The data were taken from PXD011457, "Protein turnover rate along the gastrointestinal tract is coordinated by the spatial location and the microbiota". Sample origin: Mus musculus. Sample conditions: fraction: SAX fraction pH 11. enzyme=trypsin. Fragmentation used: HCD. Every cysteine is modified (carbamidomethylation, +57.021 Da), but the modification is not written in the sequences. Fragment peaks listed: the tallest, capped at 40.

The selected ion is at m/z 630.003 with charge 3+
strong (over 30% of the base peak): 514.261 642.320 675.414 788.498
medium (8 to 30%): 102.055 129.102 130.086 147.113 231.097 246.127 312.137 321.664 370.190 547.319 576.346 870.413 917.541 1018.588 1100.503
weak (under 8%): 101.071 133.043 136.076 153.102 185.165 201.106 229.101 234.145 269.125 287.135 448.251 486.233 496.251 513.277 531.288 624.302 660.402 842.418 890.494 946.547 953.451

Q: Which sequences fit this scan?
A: ERLDQPMTEIVSRVSK
Confidence: 99%

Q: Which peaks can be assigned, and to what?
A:
b5+: 642.320
y6+: 675.414
b4+: 514.261
y7+: 788.498
y9+: 1018.588
y5+: 576.346
y8+: 917.541
b6++: 370.190
y1-H2O+: 129.102
b7+: 870.413
b5++: 321.664
a1+: 102.055
b9+: 1100.503
int TE: 231.097
y1+: 147.113
y1-NH3+: 130.086
a7+: 842.418
int PM: 229.101
int PM-CO: 201.106
int RLDQ: 513.277
y2+: 234.145
Imm-Q: 101.071
b4-H2O+: 496.251
b2-NH3+: 269.125
b8-H2O+: 953.451
b8++: 486.233

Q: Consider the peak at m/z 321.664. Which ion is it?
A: Ion b5++ is the peak at m/z 321.664: the first 5 residues (ERLDQ), charge 2+.

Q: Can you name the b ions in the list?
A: b4, b5, b6, b7, b8 and b9.

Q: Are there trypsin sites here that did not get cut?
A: 2 missed, following R2 and R13.

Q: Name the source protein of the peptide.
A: Ubiquitin-like modifier-activating enzyme 1 (Uba1, Q02053), residues 1009 to 1024.